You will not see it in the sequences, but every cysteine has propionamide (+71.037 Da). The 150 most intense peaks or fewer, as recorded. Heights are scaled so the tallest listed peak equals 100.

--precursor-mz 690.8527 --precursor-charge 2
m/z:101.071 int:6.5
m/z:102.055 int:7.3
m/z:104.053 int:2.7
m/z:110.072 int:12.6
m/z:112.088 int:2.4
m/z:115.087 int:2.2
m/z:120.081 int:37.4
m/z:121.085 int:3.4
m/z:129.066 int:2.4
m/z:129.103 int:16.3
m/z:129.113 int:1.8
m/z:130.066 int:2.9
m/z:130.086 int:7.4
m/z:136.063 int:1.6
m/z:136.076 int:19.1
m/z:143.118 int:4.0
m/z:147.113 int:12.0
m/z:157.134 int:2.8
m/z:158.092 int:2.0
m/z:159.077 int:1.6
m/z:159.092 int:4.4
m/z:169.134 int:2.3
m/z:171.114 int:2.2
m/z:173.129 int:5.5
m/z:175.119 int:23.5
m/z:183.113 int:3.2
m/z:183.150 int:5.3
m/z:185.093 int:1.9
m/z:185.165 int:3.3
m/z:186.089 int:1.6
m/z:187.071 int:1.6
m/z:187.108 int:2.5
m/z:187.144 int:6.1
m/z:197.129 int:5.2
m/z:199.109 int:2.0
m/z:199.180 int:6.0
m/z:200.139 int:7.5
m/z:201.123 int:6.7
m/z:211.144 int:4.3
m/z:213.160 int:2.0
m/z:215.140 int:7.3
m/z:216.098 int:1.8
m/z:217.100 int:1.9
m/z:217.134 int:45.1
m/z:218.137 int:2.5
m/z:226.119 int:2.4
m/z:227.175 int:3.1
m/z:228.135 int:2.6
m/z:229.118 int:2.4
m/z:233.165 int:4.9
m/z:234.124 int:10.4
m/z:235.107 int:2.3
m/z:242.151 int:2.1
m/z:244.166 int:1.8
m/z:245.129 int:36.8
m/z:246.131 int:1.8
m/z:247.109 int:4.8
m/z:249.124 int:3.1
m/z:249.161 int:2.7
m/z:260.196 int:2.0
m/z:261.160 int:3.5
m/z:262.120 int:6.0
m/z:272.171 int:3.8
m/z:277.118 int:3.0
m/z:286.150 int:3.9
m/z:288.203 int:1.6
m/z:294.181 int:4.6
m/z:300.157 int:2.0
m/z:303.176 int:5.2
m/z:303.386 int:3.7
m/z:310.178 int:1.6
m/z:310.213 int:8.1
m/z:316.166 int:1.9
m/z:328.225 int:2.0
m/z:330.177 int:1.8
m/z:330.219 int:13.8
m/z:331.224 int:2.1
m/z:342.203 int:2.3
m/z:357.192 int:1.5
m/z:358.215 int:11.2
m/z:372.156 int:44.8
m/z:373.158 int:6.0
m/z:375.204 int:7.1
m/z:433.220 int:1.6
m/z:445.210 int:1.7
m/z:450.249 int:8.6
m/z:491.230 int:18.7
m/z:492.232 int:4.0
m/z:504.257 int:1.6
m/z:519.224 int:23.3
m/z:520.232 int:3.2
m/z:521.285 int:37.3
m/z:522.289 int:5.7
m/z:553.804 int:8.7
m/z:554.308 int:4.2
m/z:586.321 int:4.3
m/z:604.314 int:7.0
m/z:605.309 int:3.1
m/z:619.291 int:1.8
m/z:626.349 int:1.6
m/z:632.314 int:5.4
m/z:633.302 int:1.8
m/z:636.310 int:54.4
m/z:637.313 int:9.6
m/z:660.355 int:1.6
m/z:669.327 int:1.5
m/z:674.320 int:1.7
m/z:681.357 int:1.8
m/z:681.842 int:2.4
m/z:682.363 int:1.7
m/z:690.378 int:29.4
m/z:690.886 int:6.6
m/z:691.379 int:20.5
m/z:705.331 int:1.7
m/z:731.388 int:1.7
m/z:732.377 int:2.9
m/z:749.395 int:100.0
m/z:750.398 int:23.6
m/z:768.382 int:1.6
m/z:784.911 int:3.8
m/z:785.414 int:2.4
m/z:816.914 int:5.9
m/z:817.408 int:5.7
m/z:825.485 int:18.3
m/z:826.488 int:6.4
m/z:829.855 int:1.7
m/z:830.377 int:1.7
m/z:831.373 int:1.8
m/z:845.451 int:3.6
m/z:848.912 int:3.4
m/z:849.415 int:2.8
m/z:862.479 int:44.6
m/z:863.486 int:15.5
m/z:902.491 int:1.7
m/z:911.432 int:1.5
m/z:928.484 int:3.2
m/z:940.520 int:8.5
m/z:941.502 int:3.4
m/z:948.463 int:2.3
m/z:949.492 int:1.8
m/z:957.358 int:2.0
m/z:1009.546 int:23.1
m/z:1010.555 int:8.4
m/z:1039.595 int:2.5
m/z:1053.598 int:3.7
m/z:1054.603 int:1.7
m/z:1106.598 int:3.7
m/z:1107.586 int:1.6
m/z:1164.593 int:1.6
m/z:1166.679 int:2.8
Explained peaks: 101.071: imm Q, 102.055: imm E, 112.088: imm R-NH3, 120.081: imm F, 121.085: imm F iso1, 129.113: imm R, 136.076: imm Y, 158.092: y1-NH3, 159.077: DA-CO internal, 175.119: y1, 187.071: DA internal, 199.180: IL-CO internal, 201.123: LD-CO internal, 217.134: PF-CO internal, 218.137: PF-CO internal iso1, 227.175: IL internal, 229.118: LD internal, 233.165: FI-CO internal, 245.129: PF internal, 246.131: PF internal iso1, 247.109: a2, 261.160: FI internal, 286.150: y2-NH3, 300.157: LDA internal, 303.176: y2, 342.203: ILD internal, 358.215: PFI internal, 372.156: b3, 373.158: b3 iso1, 375.204: y6++, 433.220: y3-NH3, 450.249: y3, 491.230: a4, 492.232: a4 iso1, 504.257: y4-NH3, 519.224: b4, 520.232: b4 iso1, 521.285: y4, 522.289: y4 iso1, 553.804: y9++, 554.308: y9++ iso1, 586.321: PFILD internal, 604.314: a5, 619.291: y5-NH3, 632.314: b5, 636.310: y5, 637.313: y5 iso1, 681.842: p-H2O++, 731.388: y6-H2O, 749.395: y6, 750.398: y6 iso1, 845.451: y7-NH3, 862.479: y7, 863.486: y7 iso1, 1009.546: y8, 1010.555: y8 iso1, 1106.598: y9
Leading candidate: (-18.01)-EYPFILDAFQR [favoured]
Precursor neutral mass: 1379.691 Da

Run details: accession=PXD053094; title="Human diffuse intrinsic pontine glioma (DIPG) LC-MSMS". The biological source of the sample is Homo sapiens. Digestion: trypsin. The mass spectrometer used was Q Exactive HF, with HCD as the fragmentation method.